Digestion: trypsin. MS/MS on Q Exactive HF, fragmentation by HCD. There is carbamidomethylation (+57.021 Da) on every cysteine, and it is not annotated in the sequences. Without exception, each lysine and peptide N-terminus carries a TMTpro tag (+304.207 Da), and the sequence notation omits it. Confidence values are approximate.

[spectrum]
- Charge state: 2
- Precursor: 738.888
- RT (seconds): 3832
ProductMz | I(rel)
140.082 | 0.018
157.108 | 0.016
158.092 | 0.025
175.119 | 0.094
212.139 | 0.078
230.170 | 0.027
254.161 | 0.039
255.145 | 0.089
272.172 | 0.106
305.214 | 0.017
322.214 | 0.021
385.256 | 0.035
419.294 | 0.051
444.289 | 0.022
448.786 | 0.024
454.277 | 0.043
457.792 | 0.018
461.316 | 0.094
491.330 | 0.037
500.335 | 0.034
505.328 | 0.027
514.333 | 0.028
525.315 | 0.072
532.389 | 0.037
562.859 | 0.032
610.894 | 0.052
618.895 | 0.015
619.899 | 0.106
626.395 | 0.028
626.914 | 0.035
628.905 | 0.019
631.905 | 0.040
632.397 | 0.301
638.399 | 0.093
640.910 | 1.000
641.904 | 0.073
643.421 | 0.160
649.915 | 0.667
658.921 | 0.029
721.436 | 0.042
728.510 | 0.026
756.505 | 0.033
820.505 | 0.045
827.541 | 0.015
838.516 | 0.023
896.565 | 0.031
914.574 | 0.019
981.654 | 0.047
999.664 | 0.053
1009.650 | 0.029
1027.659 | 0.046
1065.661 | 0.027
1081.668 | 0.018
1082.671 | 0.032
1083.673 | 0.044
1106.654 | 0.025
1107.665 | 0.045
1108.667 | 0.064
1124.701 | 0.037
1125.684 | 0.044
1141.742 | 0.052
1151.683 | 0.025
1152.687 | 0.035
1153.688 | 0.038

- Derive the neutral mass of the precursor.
  1475.761 Da, where the mass equals 2 times (m/z − 1.00728).

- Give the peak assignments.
  157.108: y1-18
158.092: y1-17
175.119: y1
254.161: y2-18
255.145: y2-17
272.172: y2
305.214: cleaved tag
385.256: y3
454.277: y4-98
461.316: b1
525.315: y5-98
532.389: a2
638.399: y6-98
643.421: b3-98
756.505: b4-98
827.541: b5-98

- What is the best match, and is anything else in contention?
  RVT[Phospho]IAS[Phospho]LPR (99%)

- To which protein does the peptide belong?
  Inositol 1,4,5-triphosphate receptor associated 2 (Irag2, Q60664), residues 357 to 365.

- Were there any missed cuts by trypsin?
  1 altogether: after R1.